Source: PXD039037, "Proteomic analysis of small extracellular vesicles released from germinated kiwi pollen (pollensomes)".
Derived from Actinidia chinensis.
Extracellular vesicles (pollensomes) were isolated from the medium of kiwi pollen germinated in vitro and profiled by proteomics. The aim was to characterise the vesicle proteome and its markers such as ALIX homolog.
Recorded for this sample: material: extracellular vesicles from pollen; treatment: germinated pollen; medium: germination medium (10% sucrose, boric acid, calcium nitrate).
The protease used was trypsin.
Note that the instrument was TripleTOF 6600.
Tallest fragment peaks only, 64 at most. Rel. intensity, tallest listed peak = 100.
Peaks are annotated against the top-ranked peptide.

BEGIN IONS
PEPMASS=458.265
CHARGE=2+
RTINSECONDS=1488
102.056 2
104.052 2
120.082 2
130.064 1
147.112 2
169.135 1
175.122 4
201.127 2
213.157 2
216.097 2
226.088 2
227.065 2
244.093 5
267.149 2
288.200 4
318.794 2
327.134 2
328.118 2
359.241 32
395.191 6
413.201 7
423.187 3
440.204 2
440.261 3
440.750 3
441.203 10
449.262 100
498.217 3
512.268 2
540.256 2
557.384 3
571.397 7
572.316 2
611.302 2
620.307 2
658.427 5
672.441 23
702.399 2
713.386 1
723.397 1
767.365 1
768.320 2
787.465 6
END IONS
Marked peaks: {"175.122": "y1", "288.200": "y2", "359.241": "y3", "571.397": "y5", "672.441": "y6", "787.465": "y7", "244.093": "b2", "227.065": "b2-NH3", "327.134": "b3-H2O", "328.118": "b3-NH3", "441.203": "b4-NH3", "540.256": "b5-NH3", "611.302": "b6-NH3", "723.397": "b7-H2O", "216.097": "a2", "449.262": "prec-H2O²⁺"}
Suggested sequence: QDTIVAIR (0.99)
PTMs: none | Chemical formula: C39H70N12O13 | Theoretical neutral mass: 914.5185 Da | Intensity explained: 75% | Cleavages seen: 6 of 7 | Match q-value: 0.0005 | Measured neutral mass: 914.515 Da | Residues whose order the peaks leave open: I4-V5